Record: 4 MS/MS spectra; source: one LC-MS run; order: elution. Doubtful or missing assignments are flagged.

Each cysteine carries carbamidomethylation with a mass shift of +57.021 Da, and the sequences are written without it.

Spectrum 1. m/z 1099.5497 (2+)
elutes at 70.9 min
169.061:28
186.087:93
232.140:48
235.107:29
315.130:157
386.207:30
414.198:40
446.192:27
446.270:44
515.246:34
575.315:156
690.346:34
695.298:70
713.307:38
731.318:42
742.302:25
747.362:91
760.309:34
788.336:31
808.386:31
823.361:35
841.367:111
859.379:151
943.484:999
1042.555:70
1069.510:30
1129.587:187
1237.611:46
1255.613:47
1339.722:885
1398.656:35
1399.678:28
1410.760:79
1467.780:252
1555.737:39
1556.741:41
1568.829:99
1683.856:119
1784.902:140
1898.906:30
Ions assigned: b2-NH3 169.061, b2 186.087, y2 232.140, b3 315.130, a4 386.207, b4 414.198, y4 446.270, b5 515.246, y5 575.315, y6 690.346, b7-H2O 713.307, b7 731.318, y7 747.362, b8 788.336, b9-H2O 841.367, b9 859.379, y9 943.484, y10 1042.555, b11 1069.510, y11 1129.587, b13-H2O 1237.611, b13 1255.613, y13 1339.722, y14 1410.760, y15 1467.780, y16 1568.829, y17 1683.856, y18 1784.902
Proposed sequence: GQEVTDTGAPISVPVGDETLGR
Est. probability: 99%
Chemical formula: C92H152N26O36; Bond coverage: 16 of 21; From protein: ATP synthase subunit beta (atpD, A0A3G8M5E6); Measured neutral mass: 2197.085 Da

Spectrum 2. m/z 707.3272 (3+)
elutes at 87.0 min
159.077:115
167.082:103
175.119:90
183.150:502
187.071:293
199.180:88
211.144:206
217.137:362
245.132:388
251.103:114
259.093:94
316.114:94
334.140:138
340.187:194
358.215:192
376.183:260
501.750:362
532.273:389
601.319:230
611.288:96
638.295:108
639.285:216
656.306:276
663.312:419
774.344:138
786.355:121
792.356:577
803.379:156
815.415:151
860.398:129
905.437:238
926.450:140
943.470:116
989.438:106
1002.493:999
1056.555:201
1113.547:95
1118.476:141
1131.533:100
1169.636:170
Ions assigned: internal EG-CO 159.077, internal PL-CO 183.150, internal EG 187.071, internal PL 211.144, internal EE 259.093, internal GEE 316.114, internal FGE 334.140, internal EPI 340.187, internal PLF 358.215, y3 376.183, y9++ 501.750, y5 532.273, b6-H2O 638.295, b6-NH3 639.285, b6 656.306, y6 663.312, y7-H2O 774.344, b7-NH3 786.355, y7 792.356, b7 803.379, b8 860.398, y8 905.437, b9 989.438, y9 1002.493, b10 1118.476, y10 1131.533
Proposed sequence: QMEGPLFGEEPIEMGVNDK
Est. probability: 99%
Chemical formula: C91H142N22O32S2; Bond coverage: 10 of 18; Measured neutral mass: 2118.960 Da

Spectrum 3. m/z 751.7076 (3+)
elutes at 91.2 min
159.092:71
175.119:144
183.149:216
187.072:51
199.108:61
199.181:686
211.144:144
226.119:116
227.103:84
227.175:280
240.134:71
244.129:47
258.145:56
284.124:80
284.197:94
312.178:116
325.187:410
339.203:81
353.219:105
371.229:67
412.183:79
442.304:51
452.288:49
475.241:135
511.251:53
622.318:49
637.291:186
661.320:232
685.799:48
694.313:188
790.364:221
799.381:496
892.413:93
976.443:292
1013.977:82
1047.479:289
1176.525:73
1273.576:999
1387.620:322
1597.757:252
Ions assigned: immonium W 159.092, y1 175.119, internal PI-CO 183.149, internal GE 187.072, internal EP-CO 199.108, a2 199.181, internal PI 211.144, internal GSV-H2O 226.119, internal EP 227.103, b2 227.175, internal LGS-H2O 240.134, internal GSV 244.129, internal LGS 258.145, internal GEP 284.124, b3 284.197, y2 312.178, internal PIN 325.187, b4-H2O 353.219, b4 371.229, internal NPEA 412.183, b5-H2O 452.288, y3 475.241, internal PINPEA 622.318, y9++ 637.291, y4 661.320, y10-NH3++ 685.799, y10++ 694.313, y5 790.364, y12++ 799.381, y14++ 892.413, y6 976.443, y17++ 1013.977, y7 1047.479, y8 1176.525, y9 1273.576, y10 1387.620, y12 1597.757
Proposed sequence: LLGSVGEPINPEAWEWYHR
Est. probability: 99%
Chemical formula: C105H149N27O29; Bond coverage: 15 of 18; Measured neutral mass: 2252.101 Da

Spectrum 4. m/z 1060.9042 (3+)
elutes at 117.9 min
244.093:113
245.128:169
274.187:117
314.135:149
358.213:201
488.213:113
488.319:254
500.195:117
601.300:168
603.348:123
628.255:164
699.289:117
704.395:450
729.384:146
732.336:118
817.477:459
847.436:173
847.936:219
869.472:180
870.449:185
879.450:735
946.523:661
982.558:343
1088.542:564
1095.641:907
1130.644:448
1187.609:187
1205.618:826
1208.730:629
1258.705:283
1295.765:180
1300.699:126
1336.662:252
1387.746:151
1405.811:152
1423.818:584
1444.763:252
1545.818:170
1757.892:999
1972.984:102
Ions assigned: y2 274.187, internal PDT 314.135, y4 488.319, y5 603.348, internal PDTGEQ 628.255, y6 704.395, y7 817.477, b8 869.472, y16-H2O++ 870.449, y16++ 879.450, y8 946.523, b9 982.558, b10 1095.641, y10 1130.644, b11 1208.730, y11 1258.705, b12 1295.765, y12 1387.746, b13-H2O 1405.811, b13 1423.818, y13 1444.763, y14 1545.818, y16 1757.892, y18 1972.984
Proposed sequence: KLGVNLDELLISQPDTGEQALEITDTLVR
Est. probability: 45%
Also possible: KLGVNLEDLLISQPDTGEQALEITDTLVR (prob. 45%)
Measured neutral mass: 3179.691 Da

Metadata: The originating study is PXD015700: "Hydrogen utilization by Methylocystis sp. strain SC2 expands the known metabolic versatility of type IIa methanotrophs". Taxon: Methylocystis hydrogenophila. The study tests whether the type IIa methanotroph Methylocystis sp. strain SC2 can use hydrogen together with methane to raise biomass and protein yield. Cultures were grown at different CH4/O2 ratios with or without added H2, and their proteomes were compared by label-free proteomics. Experimental condition: strain: SC2; material: cells. Protease used: trypsin. Spectra were acquired on Q Exactive.